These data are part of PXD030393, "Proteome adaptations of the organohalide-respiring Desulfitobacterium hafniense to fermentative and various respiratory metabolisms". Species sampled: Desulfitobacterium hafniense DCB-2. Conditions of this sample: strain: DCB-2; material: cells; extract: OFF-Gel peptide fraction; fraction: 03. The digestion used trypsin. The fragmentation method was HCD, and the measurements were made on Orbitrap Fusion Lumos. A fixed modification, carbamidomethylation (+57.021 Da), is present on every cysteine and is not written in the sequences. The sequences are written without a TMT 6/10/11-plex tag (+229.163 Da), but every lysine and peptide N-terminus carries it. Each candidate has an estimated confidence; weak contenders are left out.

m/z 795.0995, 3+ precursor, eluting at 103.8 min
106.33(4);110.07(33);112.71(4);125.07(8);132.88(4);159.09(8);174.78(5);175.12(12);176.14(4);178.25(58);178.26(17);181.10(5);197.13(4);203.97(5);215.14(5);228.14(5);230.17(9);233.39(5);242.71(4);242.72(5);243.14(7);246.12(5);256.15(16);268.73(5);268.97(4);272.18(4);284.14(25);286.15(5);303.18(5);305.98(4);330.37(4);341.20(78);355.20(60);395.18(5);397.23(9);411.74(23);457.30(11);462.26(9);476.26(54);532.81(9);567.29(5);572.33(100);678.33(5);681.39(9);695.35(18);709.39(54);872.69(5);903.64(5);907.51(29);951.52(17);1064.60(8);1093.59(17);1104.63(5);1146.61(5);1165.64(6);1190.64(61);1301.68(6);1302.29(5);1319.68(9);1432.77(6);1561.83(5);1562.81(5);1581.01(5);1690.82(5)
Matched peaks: 175.12 y1 +R, 303.18 y2 +Q, 567.29 y4 +TY, 695.35 y5 +Q, 907.51 y7 +LV, 1093.59 y8 +W, 1190.64 y9 +P, 1319.68 y10 +E, 1432.77 y11 +L, 457.30 b2 +IN, 572.33 b3 +D, 709.39 b4 +H, 355.20 b4^2, 411.74 b5^2 +L, 951.52 b6 +E, 476.26 b6^2, 1064.60 b7 +L, 532.81 b7^2, 286.15 y2-NH3, 678.33 y5-NH3, 1301.68 y10-H2O, 681.39 a4, 215.14 LE-CO internal, 228.14 VQ internal, 243.14 LE internal, 256.15 PW-CO internal, 284.14 PW internal, 397.23 PWL internal, 110.07 H immonium, 159.09 W immonium, 230.17 intact tag
Call: INDHLELEPWLVQTYQR (confidence 0.99)
Modifications: only the fixed ones
Molecular formula: C106[13C]4H168N27[15N]O31
Error: +9.7 ppm
Share of listed intensity explained: 68%
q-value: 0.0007
Protein: Extracellular solute-binding protein family 5 (Dhaf_0337, B8G0Y5)
Species: Desulfitobacterium hafniense
Order not shown by the fragments: I1-N2, L11-V12, T14-Y15